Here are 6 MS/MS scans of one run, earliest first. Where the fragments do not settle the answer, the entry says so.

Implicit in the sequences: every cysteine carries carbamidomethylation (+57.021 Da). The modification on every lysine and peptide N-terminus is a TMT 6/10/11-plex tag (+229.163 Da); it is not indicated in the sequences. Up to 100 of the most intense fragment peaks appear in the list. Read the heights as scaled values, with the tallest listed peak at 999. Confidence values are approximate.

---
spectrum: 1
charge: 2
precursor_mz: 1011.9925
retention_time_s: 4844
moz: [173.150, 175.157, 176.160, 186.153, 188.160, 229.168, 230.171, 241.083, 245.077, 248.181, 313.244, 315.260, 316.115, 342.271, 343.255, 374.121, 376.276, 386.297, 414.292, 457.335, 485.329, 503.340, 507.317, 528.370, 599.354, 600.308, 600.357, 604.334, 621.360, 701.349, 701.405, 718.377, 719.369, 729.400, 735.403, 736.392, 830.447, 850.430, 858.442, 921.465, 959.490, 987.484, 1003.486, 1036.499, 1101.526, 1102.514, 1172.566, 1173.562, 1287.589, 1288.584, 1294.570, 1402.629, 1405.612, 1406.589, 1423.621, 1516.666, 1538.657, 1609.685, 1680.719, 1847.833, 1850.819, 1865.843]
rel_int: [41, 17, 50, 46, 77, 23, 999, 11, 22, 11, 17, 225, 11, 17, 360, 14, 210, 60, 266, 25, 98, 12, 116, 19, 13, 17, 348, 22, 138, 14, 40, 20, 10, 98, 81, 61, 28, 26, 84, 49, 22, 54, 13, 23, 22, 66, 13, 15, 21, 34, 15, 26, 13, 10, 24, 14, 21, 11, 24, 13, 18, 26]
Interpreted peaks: 376.276 y1; 507.317 y2; 621.360 y3; 735.403 y4; 850.430 y5; 921.465 y6; 1036.499 y7; 1294.570 y9; 1423.621 y10; 1538.657 y11; 1609.685 y12; 1680.719 y13; 343.255 b1; 414.292 b2; 485.329 b3; 600.357 b4; 729.400 b5; 858.442 b6; 987.484 b7; 1102.514 b8; 1173.562 b9; 1288.584 b10; 1402.629 b11; 1516.666 b12; 604.334 y3-NH3; 718.377 y4-NH3; 1405.612 y10-H2O; 1406.589 y10-NH3; 315.260 a1; 386.297 a2; 457.335 a3; 701.405 a5; 830.447 a6; 959.490 a7; 1003.486 parent-NH3^2; 245.077 int. DE; 316.115 int. ADE; 374.121 int. DEE; 230.171 intact tag
First choice: LAADEEEN(deam)ADNNMK - secure, 98%
Share of listed intensity explained: 87%
Taxon: Mus musculus
Precursor neutral mass: 2021.970 Da
Order not shown by the fragments: none

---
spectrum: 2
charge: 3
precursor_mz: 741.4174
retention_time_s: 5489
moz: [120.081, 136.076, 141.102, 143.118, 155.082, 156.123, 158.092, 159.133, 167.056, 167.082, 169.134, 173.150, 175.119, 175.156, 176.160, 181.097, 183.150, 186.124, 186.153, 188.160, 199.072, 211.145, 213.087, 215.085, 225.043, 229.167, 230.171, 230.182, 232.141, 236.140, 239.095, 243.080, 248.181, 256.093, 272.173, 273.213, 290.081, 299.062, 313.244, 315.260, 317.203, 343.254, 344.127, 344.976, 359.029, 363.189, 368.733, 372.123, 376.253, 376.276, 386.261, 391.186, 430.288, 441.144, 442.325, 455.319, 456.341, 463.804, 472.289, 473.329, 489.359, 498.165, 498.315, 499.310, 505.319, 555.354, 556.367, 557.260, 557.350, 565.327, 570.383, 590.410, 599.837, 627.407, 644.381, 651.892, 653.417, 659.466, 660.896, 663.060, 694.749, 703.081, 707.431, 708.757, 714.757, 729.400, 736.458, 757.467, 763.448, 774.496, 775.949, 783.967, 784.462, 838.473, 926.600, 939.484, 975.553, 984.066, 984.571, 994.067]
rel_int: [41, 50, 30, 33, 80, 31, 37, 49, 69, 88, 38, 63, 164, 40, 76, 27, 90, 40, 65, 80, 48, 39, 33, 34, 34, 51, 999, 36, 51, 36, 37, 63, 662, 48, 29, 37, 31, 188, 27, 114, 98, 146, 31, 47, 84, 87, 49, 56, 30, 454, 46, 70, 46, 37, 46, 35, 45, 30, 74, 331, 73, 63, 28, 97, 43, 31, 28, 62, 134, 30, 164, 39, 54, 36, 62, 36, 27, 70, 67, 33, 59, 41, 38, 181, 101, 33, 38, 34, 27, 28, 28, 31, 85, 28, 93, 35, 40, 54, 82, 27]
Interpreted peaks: 175.119 y1; 472.289 y4; 926.600 y6; 463.804 y6^2; 343.254 b1; 442.325 b2; 557.350 b3; 644.381 b4; 757.467 b5; 158.092 y1-NH3; 498.315 y7-H3PO4^2; 783.967 y12-H3PO4^2; 315.260 a1; 230.171 intact tag
First choice: LVDSLSQRS(ph)PKPSLR picked at isotope +1 - uncertain, 40%; or LVDSLS(ph)Q(deam)RSPKPSLR - outside chance, 25%
Precursor neutral mass: 2221.230 Da (M+1 peak)

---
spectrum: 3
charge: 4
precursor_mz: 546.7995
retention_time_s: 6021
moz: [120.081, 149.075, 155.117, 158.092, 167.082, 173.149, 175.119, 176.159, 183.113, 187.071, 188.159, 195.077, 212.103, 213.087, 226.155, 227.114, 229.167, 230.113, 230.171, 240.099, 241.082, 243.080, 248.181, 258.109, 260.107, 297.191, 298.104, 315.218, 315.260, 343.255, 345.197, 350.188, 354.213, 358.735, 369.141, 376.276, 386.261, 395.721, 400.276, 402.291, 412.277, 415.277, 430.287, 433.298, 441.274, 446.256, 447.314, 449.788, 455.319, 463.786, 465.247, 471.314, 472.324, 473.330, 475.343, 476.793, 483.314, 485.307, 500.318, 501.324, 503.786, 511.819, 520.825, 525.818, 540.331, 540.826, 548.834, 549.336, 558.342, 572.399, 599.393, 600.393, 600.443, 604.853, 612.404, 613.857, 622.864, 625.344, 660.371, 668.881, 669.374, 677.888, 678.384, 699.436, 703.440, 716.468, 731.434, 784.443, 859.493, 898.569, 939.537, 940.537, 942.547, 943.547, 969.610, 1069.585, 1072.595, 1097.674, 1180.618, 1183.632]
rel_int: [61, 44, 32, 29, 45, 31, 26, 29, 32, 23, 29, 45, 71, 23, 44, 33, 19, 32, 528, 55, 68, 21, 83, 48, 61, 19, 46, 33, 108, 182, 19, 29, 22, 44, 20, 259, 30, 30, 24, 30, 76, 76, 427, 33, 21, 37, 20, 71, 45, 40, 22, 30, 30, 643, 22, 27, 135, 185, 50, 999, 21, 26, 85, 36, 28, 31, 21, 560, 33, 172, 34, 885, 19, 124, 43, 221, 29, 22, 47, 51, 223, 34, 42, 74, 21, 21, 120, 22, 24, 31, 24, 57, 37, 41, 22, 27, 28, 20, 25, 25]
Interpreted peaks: 376.276 y1; 473.330 y2; 315.218 y3^2; 716.468 y4; 358.735 y4^2; 415.277 y5^2; 343.255 b1; 430.287 b2; 501.324 b3; 600.393 b4; 731.434 b5; 859.493 b6; 455.319 y2-H2O; 612.404 y3-NH3; 699.436 y4-NH3; 898.569 y6-H3PO4; 449.788 y6-H3PO4^2; 969.610 y7-H3PO4; 485.307 y7-H3PO4^2; 520.825 y8-H3PO4^2; 1097.674 y9-H3PO4; 549.336 y9-H3PO4^2; 613.857 y10-H3PO4^2; 677.888 y11-H3PO4^2; 412.277 b2-H2O; 483.314 b3-H2O; 315.260 a1; 402.291 a2; 572.399 a4; 703.440 a5; 187.071 int. EG; 230.113 int. QE-CO; 240.099 int. QE-H2O; 258.109 int. QE; 260.107 int. MQ; 230.171 intact tag; 678.384 y11-H3PO4^2 isotope
First choice: ISAVMQEGAAS(ph)LSRPK picked at isotope +1 - secure, 99%
Share of listed intensity explained: 73%
Taxon: Mus musculus
Precursor neutral mass: 2183.169 Da (M+1 peak)
Order not shown by the fragments: E7-S11

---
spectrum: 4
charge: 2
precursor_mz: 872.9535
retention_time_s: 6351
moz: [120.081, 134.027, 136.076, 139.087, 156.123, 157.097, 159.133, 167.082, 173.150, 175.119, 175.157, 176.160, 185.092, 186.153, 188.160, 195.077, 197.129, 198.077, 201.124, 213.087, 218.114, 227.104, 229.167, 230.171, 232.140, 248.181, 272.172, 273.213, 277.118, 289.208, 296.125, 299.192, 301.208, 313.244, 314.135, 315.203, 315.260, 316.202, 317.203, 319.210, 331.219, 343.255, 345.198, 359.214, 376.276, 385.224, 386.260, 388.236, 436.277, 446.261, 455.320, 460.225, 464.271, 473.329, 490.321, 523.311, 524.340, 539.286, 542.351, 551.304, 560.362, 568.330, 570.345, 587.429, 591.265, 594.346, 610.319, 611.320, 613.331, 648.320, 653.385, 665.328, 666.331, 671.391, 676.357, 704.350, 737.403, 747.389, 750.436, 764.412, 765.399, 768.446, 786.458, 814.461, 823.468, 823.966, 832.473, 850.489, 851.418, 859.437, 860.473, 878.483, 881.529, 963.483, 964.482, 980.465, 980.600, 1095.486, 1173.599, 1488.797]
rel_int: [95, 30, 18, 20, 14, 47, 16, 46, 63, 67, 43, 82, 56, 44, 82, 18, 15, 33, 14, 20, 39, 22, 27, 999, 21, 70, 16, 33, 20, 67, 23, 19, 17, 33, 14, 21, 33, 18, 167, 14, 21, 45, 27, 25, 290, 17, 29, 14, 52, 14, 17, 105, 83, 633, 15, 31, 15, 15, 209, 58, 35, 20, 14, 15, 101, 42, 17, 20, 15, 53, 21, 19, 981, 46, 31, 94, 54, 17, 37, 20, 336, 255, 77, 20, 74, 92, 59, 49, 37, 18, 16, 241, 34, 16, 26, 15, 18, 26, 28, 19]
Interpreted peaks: 376.276 y1; 473.329 y2; 317.203 b1; 464.271 b2; 551.304 b3; 666.331 b4; 765.399 b5; 878.483 b6; 455.320 y2-H2O; 542.351 y3-H3PO4; 671.391 y4-H3PO4; 768.446 y5-H3PO4; 881.529 y6-H3PO4; 980.600 y7-H3PO4; 446.261 b2-H2O; 648.320 b4-H2O; 747.389 b5-H2O; 860.473 b6-H2O; 1173.599 b9-H3PO4; 289.208 a1; 436.277 a2; 523.311 a3; 737.403 a5; 850.489 a6; 823.468 parent-H3PO4^2; 227.104 int. PE; 120.081 imm F; 230.171 intact tag; 823.966 parent-H3PO4^2 isotope
First choice: SFSDVLPES(ph)PK picked at isotope +1 - secure, 99%
Share of listed intensity explained: 69%
Taxon: Mus musculus
Precursor neutral mass: 1743.892 Da (M+1 peak)
Order not shown by the fragments: P7-S9

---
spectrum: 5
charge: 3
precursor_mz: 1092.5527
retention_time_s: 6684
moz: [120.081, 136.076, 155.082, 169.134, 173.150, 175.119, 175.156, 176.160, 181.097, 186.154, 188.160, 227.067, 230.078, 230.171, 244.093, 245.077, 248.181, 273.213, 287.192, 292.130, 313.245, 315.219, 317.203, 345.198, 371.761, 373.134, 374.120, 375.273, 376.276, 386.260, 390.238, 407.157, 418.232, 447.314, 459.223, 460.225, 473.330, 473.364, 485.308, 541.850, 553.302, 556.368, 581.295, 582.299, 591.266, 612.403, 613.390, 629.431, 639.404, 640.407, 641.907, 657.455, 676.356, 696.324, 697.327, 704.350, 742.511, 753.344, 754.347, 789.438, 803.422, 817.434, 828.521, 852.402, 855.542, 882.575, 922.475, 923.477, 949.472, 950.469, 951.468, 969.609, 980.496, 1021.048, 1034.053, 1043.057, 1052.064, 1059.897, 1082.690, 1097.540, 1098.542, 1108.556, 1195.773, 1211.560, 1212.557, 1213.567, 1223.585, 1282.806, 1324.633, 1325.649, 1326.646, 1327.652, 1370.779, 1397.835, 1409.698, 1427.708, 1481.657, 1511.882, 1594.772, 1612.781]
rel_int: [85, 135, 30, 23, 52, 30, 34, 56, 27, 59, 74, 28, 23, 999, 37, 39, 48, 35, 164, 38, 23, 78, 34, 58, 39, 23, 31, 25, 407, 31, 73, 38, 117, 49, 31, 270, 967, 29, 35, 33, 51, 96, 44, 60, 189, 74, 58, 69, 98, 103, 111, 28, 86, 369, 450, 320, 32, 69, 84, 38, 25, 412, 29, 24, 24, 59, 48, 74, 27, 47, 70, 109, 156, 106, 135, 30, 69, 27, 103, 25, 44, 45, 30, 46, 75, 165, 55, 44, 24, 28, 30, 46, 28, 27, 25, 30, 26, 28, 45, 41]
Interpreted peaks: 376.276 y1; 629.431 y3; 315.219 y3^2; 742.511 y4; 371.761 y4^2; 345.198 b1; 460.225 b2; 591.266 b3; 704.350 b4; 817.434 b5; 980.496 b6; 1108.556 b7; 1223.585 b8; 1481.657 b10; 612.403 y3-NH3; 882.575 y6-H3PO4; 969.609 y7-H3PO4; 485.308 y7-H3PO4^2; 1082.690 y8-H3PO4; 541.850 y8-H3PO4^2; 1195.773 y9-H3PO4; 1282.806 y10-H3PO4; 641.907 y10-H3PO4^2; 1397.835 y11-H3PO4; 1511.882 y12-H3PO4; 317.203 a1; 676.356 a4; 789.438 a5; 373.134 int. QDE; 374.120 int. DEE; 390.238 int. LLY; 407.157 int. YQD; 136.076 imm Y; 230.171 intact tag
First choice: DDMLLYQDEEALNDSIISGT(ph)LPRK picked at isotope +1 - uncertain, 55%; or DDMLLYQDEEALNDSIIS(ph)GTLPRK picked at isotope +1 - uncertain, 40%
The peaks do not settle the modification site.
Taxon: Mus musculus
Precursor neutral mass: 3274.636 Da (M+1 peak)

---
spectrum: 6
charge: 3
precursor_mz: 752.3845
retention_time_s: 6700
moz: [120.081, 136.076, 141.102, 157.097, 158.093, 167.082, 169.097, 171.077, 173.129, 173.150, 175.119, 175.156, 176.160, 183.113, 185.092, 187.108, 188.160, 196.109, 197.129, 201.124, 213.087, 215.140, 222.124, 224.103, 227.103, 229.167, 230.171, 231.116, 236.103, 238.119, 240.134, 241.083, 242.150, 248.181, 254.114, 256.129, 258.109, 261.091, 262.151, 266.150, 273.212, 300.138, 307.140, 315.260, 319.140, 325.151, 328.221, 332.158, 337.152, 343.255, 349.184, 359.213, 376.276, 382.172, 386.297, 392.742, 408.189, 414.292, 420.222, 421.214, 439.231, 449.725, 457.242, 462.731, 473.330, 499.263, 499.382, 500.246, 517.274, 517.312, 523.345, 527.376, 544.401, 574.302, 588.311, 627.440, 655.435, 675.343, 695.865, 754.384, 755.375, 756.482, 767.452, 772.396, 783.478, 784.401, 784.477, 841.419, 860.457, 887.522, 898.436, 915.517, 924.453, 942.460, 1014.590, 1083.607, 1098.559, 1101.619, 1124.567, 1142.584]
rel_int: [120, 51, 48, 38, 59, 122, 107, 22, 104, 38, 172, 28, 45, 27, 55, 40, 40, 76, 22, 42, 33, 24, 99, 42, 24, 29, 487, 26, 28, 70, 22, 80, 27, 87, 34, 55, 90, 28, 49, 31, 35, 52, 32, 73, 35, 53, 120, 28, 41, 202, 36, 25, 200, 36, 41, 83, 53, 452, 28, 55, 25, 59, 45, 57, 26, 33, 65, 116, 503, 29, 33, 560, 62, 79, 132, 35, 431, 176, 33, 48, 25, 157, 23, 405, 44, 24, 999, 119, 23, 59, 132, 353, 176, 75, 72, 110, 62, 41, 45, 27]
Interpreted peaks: 175.119 y1; 262.151 y2; 349.184 y3; 420.222 y4; 517.274 y5; 588.311 y6; 675.343 y7; 772.396 y8; 343.255 b1; 414.292 b2; 527.376 b3; 655.435 b4; 784.477 b5; 915.517 b6; 1014.590 b7; 1101.619 b8; 158.093 y1-NH3; 332.158 y3-NH3; 499.263 y5-H2O; 500.246 y5-NH3; 754.384 y8-H2O; 755.375 y8-NH3; 841.419 y9-H3PO4; 421.214 y9-H3PO4^2; 942.460 y10-H3PO4; 1142.584 y12-H3PO4; 767.452 b5-NH3; 1083.607 b8-H2O; 315.260 a1; 386.297 a2; 499.382 a3; 627.440 a4; 756.482 a5; 887.522 a6; 141.102 int. AP-CO; 157.097 int. PS-CO; 167.082 int. PS-H2O; 169.097 int. AP; 173.129 int. SL-CO; 183.113 int. SL-H2O; 185.092 int. PS; 187.108 int. VS; 197.129 int. LT-H2O; 201.124 int. SL; 215.140 int. LT; 231.116 int. MV; 238.119 int. PSA-H2O; 240.134 int. APA; 242.150 int. IQ; 256.129 int. PSA; 258.109 int. QE; 261.091 int. EM; 230.171 intact tag
First choice: LAIQEMVSLTS(ph)PSAPASSR picked at isotope +1 - secure, 98%
Share of listed intensity explained: 73%
Taxon: Mus musculus
Precursor neutral mass: 2254.132 Da (M+1 peak)
Order not shown by the fragments: L9-S11

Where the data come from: The sample was taken from Mus musculus. The study asks which phosphorylation sites in mouse cortical neurons depend on the kinase SLK. Cultured neurons were transduced with control or shRNA against Slk lentivirus (5 replicates each), TMT10plex-labelled, combined, phospho-enriched and fractionated, so each run holds all conditions mixed. Recorded for this sample: material: cultured cortical neurons; time: 14-15 days in vitro; medium: Basal Medium Eagle with B-27, FBS, glucose, L-glutamine; extract: phosphopeptide enrichment; mixed conditions: control vector (channels 126-128C) and Slk knockdown shRNA (channels 129N-131). Proteolytic enzyme: trypsin. MS2 spectra: HCD, acquired on Q Exactive.